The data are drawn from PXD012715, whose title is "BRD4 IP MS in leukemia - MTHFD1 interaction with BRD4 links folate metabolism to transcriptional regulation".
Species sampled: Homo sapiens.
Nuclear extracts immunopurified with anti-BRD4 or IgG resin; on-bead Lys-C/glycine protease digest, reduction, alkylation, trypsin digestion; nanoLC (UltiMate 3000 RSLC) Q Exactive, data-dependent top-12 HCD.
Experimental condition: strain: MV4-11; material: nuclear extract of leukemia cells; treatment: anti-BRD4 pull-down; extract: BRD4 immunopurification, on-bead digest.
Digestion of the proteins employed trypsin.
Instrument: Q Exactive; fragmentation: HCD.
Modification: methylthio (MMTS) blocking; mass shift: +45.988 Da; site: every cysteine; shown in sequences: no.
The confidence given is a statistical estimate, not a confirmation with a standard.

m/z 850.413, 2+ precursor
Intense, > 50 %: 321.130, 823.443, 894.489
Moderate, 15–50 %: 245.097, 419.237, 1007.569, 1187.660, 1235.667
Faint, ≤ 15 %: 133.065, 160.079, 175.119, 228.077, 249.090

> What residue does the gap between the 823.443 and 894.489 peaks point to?
Difference 71.046, in line with alanine (A) (residue mass 71.037).

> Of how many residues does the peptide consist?
14 residues long.

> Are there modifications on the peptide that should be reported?
Yes, list oxidation on M1.

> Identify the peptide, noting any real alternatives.
M(+15.99)TTDPMLAYLQPFR
Estimated probability: 99%
Alternatives: none

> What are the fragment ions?
mz,ion
175.12,y1
419.24,y3
823.44,y6
894.49,y7
1007.57,y8
1235.67,y10
249.09,b2